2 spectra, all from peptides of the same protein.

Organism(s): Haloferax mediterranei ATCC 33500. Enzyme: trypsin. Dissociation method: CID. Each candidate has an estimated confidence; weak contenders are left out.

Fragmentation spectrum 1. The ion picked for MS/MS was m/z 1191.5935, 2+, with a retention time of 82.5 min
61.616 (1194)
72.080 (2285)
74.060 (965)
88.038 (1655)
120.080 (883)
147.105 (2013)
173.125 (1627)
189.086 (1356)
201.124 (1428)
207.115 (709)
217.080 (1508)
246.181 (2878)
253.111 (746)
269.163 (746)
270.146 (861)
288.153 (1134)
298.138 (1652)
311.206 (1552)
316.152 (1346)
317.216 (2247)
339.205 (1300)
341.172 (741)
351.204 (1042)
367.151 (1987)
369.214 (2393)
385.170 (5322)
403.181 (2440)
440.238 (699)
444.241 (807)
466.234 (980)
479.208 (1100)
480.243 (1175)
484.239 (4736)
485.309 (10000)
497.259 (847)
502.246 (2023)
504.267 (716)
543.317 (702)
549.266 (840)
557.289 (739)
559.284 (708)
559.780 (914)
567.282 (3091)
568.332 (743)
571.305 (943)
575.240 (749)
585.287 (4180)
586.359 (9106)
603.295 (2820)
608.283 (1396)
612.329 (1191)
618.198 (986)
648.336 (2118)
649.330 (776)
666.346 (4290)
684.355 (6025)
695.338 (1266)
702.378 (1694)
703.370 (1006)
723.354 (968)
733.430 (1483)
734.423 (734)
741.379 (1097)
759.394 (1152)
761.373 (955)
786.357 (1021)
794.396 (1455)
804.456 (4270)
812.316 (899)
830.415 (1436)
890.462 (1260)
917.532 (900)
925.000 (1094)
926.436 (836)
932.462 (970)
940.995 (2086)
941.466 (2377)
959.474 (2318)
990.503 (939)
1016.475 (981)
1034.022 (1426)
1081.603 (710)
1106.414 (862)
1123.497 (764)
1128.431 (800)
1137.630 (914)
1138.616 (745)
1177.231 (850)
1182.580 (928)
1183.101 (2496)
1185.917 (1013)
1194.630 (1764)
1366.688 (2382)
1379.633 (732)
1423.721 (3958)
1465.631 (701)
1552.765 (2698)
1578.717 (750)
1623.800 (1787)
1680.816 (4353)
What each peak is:
72.080	immonium V
74.060	immonium T
88.038	a1
120.080	immonium F
189.086	a2
201.124	internal TV
217.080	b2
246.181	y2
270.146	internal TPA
288.153	a3
298.138	b3-H2O
316.152	b3
317.216	y3
385.170	b4-H2O
403.181	b4
484.239	b5-H2O
485.309	y5
502.246	b5
585.287	b6-H2O
586.359	y6
603.295	b6
684.355	b7-H2O
702.378	b7
703.370	y15-H2O++
733.430	y7
741.379	b8-H2O
759.394	b8
804.456	y8
830.415	b9
890.462	y19++
917.532	y9
932.462	y20-NH3++
941.466	b10-H2O
959.474	b10
990.503	y21++
1016.475	b11
1034.022	y22++
1137.630	y11
1182.580	precursor-H2O++
1183.101	precursor-NH3++
1194.630	y12
1366.688	y14
1423.721	y15
1465.631	b16
1552.765	y16
1578.717	b17
1623.800	y17
1680.816	y18
Possible identities: {"DTVSVTVGAEGN[Deamidated]GGGYLAFTPAAVK": "strong"}

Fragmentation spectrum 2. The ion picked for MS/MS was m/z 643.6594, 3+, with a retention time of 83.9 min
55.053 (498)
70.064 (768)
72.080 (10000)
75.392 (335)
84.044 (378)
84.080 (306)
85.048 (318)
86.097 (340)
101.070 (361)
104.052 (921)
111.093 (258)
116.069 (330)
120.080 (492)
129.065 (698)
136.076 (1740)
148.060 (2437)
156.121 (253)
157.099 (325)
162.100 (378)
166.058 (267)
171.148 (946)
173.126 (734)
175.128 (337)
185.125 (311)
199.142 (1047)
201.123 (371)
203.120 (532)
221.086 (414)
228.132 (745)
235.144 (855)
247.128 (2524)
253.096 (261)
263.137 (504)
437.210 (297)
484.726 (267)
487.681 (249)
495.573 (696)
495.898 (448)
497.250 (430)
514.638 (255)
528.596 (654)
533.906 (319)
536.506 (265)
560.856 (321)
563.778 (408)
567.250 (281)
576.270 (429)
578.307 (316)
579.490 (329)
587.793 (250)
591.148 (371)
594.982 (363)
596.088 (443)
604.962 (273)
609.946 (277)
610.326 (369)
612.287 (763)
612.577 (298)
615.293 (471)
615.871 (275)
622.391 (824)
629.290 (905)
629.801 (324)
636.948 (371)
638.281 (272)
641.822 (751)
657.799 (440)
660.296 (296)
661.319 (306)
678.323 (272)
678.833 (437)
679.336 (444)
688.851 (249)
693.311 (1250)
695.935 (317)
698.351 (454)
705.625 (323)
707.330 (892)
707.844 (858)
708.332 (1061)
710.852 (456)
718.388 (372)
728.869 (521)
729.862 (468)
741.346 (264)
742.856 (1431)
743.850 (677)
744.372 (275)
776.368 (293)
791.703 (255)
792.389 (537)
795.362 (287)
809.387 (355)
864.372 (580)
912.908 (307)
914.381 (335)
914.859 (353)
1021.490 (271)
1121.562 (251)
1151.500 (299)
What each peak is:
70.064	immonium P
72.080	immonium V
84.044	immonium E-H2O
86.097	immonium L/I
101.070	immonium Q
104.052	immonium M
129.065	internal GA
136.076	immonium Y
148.060	y1
157.099	internal VG
171.148	internal VV-CO
199.142	internal VV
228.132	internal VGA
235.144	a2
247.128	y2
263.137	b2
563.778	b10++
629.290	b11++
678.833	b12++
679.336	b12++ iso1
707.330	b13++
742.856	b14++
792.389	b15++
Possible identities: {"YVCVPHEQLGMVGAVVVE": "very strong"}

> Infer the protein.
Halocyanin (hcp5, I3R3N3).

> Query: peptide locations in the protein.
DTVSVTVGAEGNGGGYLAFTPAAVK (73-97), YVCVPHEQLGMVGAVVVE (149-166).

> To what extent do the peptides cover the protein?
Sequence coverage is 26% (43 of 166 residues).